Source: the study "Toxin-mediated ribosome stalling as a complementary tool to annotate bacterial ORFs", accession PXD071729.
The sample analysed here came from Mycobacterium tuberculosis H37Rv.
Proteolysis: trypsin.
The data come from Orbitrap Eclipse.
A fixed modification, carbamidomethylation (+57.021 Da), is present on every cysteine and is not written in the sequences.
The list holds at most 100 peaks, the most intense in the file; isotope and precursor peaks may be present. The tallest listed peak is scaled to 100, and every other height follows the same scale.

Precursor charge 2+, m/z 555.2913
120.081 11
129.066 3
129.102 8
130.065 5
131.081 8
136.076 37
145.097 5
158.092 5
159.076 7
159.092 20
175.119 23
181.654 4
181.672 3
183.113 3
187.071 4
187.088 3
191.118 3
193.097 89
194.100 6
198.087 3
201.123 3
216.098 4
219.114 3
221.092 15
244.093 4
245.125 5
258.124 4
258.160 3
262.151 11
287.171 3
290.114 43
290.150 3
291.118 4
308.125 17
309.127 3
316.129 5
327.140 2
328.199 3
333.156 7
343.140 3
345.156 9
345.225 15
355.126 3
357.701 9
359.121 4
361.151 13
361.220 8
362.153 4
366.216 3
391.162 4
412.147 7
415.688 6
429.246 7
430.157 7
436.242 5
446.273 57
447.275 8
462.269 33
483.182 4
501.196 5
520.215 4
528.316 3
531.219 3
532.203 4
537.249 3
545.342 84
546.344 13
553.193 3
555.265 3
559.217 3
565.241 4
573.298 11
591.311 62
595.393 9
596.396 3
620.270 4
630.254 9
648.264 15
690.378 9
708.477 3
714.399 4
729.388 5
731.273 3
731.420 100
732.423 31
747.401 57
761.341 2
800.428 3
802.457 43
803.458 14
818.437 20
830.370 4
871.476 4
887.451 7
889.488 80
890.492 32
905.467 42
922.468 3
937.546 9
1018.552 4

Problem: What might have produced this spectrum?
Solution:
1. GYSAWVTGLR: 99%

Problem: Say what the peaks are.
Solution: 131.08: internal SA-CO, 136.08: imm Y, 158.09: y1-NH3, 159.08: internal SA, 159.09: imm W, 175.12: y1, 183.11: internal VT-H2O, 193.10: a2, 194.10: a2 isotope, 201.12: internal VT, 221.09: b2, 258.12: internal AW, 290.11: b3-H2O, 291.12: b3-H2O isotope, 308.13: b3, 309.13: b3 isotope, 328.20: y3-NH3, 345.16: internal SAW, 345.23: y3, 357.70: y6-NH3^2+, 361.15: b4-H2O, 362.15: b4-H2O isotope, 366.22: y6^2+, 429.25: y4-NH3, 436.24: y8-H2O^2+, 446.27: y4, 447.28: y4 isotope, 528.32: y5-NH3, 537.25: a5, 545.34: y5, 546.34: y5 isotope, 565.24: b5, 714.40: y6-NH3, 731.42: y6, 732.42: y6 isotope, 802.46: y7, 803.46: y7 isotope, 871.48: y8-H2O, 889.49: y8, 890.49: y8 isotope